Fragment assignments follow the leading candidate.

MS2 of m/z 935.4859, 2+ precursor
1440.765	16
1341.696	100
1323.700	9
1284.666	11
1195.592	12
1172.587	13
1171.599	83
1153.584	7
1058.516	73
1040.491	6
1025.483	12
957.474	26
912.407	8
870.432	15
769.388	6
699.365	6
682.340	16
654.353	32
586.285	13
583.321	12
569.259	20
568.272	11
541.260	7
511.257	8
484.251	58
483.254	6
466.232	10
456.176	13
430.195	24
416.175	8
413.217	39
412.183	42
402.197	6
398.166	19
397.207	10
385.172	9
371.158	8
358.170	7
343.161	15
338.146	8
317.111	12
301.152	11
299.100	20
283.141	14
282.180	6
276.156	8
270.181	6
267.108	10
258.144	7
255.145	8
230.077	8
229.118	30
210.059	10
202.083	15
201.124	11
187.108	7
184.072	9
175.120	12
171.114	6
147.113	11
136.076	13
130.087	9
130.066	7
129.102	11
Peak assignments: 129.102 = y1-H2O, 130.087 = y1-NH3, 147.113 = y1, 171.114 = internal GI, 184.072 = internal NS-H2O, 187.108 = internal SV, 201.124 = a2, 202.083 = internal NS, 229.118 = b2, 230.077 = internal DN, 258.144 = y2-H2O, 267.108 = internal HE, 270.181 = internal VGI, 276.156 = y2, 283.141 = internal NSV-H2O, 299.100 = internal DNS-H2O, 301.152 = internal NSV, 317.111 = internal DNS, 338.146 = internal AHE, 343.161 = b3, 358.170 = internal NSVG, 402.197 = a4, 412.183 = b4-H2O, 413.217 = y3, 416.175 = internal DNSV, 430.195 = b4, 484.251 = y4, 511.257 = b5-H2O, 568.272 = b6-H2O, 569.259 = b6-NH3, 583.321 = y5, 586.285 = b6, 654.353 = y6, 682.340 = b7-NH3, 699.365 = b7, 769.388 = y7, 870.432 = y8, 957.474 = y9, 1040.491 = y10-H2O, 1058.516 = y10, 1153.584 = y11-H2O, 1171.599 = y11, 1284.666 = y12, 1323.700 = y13-H2O, 1341.696 = y13, 1440.765 = y14
Proposed sequence: IDNSVGIITSTDAVAHEK - 0.99
Chemical formula: C79H132N22O30; Monoisotopic mass: 1868.9480 Da; Precursor error: +5.0 ppm; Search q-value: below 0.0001; Protein: V-type proton ATPase subunit S1 (vha-19, Q9TYW1); Taxon: Caenorhabditis elegans

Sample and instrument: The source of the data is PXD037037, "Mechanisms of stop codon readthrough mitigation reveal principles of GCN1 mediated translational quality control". The study's record names Caenorhabditis elegans and Homo sapiens. Protein cleavage by trypsin. MS/MS on Q Exactive HF, fragmentation by HCD.